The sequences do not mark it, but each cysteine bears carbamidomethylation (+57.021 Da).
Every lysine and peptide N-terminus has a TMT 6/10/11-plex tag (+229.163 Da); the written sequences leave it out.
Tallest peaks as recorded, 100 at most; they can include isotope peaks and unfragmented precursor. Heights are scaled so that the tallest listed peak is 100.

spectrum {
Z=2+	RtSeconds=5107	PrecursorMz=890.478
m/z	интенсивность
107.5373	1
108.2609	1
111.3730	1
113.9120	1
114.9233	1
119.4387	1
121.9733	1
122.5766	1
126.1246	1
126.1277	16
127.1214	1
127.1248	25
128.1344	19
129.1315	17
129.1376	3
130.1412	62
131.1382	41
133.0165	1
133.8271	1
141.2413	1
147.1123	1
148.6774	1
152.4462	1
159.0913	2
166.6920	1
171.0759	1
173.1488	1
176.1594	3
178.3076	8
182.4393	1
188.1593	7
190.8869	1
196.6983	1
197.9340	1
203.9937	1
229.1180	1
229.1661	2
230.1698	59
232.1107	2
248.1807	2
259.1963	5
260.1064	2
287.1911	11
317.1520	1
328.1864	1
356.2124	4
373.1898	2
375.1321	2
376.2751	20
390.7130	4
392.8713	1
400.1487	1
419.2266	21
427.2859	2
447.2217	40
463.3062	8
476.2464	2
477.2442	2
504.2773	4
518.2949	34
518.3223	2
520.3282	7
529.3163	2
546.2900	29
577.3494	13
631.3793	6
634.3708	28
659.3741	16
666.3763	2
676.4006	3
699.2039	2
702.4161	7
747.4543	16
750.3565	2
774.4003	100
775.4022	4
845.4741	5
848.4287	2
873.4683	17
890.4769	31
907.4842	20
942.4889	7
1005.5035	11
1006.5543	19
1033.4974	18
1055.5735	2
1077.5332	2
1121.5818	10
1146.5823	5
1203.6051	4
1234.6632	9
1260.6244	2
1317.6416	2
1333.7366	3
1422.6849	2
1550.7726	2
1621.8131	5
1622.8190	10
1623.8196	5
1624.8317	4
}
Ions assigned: 376.28 y1 +K, 463.31 y2 +S, 520.33 y3 +G, 577.35 y4 +G, 634.37 y5 +G, 747.45 y6 +L, 907.48 y7 +C, 1006.55 y8 +V, 1121.58 y9 +D, 1234.66 y10 +L, 1333.74 y11 +V, 287.19 b1 +G, 447.22 b2 +C, 546.29 b3 +V, 659.37 b4 +L, 774.40 b5 +D, 873.47 b6 +V, 1033.50 b7 +C, 1146.58 b8 +L, 1203.61 b9 +G, 1260.62 b10 +G, 1317.64 b11 +G, 259.20 a1, 419.23 a2, 518.29 a3, 631.38 a4, 845.47 a6, 1005.50 a7, 890.48 precursor++, 229.12 internal LD, 232.11 internal CV-CO, 260.11 internal CV, 328.19 internal VLD, 373.19 internal CVL, 375.13 internal DVC, 230.17 tag ion, 126.12 tag reporter, 126.13 tag reporter, 127.12 tag reporter, 127.12 tag reporter, 128.13 tag reporter, 129.13 tag reporter, 129.14 tag reporter, 130.14 tag reporter, 131.14 tag reporter, 775.40 b5 iso1
First choice: GCVLDVCLGGGSK, very strong, 99%
Modifications: only the fixed ones
Calculated mass: 1778.9425 Da
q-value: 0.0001
From protein: Mucin-2 (Fcgbp, E9Q9C6)
Position in protein: 1484-1496
Taxon: Mus musculus
Precursor neutral mass: 1778.941 Da

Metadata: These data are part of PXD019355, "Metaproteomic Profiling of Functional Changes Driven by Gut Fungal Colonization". organism=Mus musculus. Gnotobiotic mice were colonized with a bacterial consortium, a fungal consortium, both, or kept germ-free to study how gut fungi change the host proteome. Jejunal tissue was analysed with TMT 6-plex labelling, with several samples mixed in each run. The sample: material: jejunal tissue. Proteolytic enzyme: trypsin. Peptides were fragmented with HCD and the spectra were recorded on Orbitrap Fusion Lumos.